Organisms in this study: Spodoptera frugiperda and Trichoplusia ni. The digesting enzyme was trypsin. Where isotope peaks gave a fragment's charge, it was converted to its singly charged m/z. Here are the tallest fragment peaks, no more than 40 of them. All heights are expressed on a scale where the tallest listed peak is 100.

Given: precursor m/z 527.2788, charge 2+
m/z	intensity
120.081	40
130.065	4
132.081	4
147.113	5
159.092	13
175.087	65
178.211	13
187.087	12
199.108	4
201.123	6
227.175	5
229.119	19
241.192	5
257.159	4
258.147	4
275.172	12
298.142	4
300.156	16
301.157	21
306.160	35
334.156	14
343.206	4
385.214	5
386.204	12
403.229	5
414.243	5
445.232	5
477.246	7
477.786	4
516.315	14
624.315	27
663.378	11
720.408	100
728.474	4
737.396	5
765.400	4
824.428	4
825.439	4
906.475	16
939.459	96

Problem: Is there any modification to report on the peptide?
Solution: None.

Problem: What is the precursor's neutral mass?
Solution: Computed: 1052.543 Da. Method: (m/z − 1.00728) × 2.

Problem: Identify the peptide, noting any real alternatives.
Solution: FWGFLQQK
Confidence: 99%
Other candidates: none

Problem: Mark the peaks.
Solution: imm(F) (120.081), y1 (147.113), imm(W) (159.092), y2-18 (257.159), y2-17 (258.147), y2 (275.172), a2 (306.160), b2 (334.156), y3-17 (386.204), y3 (403.229), y7-17(2+) (445.232), y4 (516.315), y5 (663.378), y6 (720.408), y7 (906.475)

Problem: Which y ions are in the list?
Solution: y1, y2, y3, y4, y5, y6 and y7.

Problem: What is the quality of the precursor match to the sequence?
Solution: From the calculated m/z, 527.2795, an error of -1.2 ppm follows.

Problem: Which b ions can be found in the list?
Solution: b2.

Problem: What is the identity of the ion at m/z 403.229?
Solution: What appears at m/z 403.229 is y3, namely the last 3 residues (QQK), charge 1+.